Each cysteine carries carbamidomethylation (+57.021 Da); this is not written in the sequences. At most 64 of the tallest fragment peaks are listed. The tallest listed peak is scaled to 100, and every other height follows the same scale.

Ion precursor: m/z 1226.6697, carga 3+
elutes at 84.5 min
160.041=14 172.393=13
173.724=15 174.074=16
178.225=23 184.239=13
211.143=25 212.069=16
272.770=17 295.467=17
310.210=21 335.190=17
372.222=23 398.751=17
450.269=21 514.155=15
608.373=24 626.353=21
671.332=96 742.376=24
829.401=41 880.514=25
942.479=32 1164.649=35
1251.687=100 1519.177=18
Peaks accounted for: 211.14 (internal-PL); 310.21 (internal-VPL); 372.22 (y4); 608.37 (internal-PLLGQV); 626.35 (y13(2+)); 671.33 (y7); 742.38 (y8); 829.40 (y9); 880.51 (b9); 942.48 (y10); 1164.65 (b12); 1251.69 (y13)
Peptide call: SIGAEVPLLGQVPLDPALVSAGDAGVPLVLSAPDSPAGK (about even, 60%)

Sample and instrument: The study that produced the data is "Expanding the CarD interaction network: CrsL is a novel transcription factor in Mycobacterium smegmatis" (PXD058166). Source species: Mycolicibacterium smegmatis. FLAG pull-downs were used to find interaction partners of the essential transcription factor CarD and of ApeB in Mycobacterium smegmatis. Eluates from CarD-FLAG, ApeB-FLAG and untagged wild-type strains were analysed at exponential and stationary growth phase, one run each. Experimental condition: material: cells; genotype: ApeB-FLAG; treatment: anhydrotetracycline induction; dose: 10 ng/mL anhydrotetracycline; time: stationary phase (24 h); medium: Middlebrook 7H9 with 0.2% glycerol and 0.05% Tween 80; extract: anti-FLAG immunoprecipitation eluate. Digestion protease: trypsin. Instrument used: Orbitrap Fusion Lumos. Fragmentation used: HCD.